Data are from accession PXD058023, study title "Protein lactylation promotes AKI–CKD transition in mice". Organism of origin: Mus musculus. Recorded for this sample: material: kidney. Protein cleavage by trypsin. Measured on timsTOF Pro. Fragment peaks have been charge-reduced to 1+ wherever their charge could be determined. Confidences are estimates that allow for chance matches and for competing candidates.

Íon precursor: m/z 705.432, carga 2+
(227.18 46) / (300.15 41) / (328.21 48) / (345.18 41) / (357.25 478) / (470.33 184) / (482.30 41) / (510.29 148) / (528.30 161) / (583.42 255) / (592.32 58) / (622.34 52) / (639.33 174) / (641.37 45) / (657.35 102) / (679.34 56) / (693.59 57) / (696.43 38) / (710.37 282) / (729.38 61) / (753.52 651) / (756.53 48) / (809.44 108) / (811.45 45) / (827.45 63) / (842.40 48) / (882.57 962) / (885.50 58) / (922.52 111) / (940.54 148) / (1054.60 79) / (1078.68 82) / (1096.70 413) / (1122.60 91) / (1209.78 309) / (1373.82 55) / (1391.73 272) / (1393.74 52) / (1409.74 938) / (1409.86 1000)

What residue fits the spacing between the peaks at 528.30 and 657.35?
The difference is 129.05, which corresponds to glutamate (E), residue mass 129.04.

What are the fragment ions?
precursor = 1409.86, y8 = 882.57, y7 = 753.52, y3 = 357.25, y9 = 1096.70, y10 = 1209.78, b6-H2O = 710.37, y5 = 583.42, y4 = 470.33, b5-H2O = 639.33, b4 = 528.30, b4-H2O = 510.29, b8 = 940.54, b8-H2O = 922.52, b7-H2O = 809.44, b5 = 657.35, y9-H2O = 1078.68, b7 = 827.45, int EAV = 300.15, precursor-H2O++ = 696.43

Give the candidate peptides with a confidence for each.
#1 EALK(hib)EAVILPIK	90%

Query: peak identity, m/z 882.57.
The peak at m/z 882.57 is assigned to y8, which represents the last 8 residues (EAVILPIK), charge 1+.

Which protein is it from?
Vacuolar protein sorting-associated protein 4A (Vps4a, Q8VEJ9), residues 137 to 148 (not unique: other genes encoding it, 1).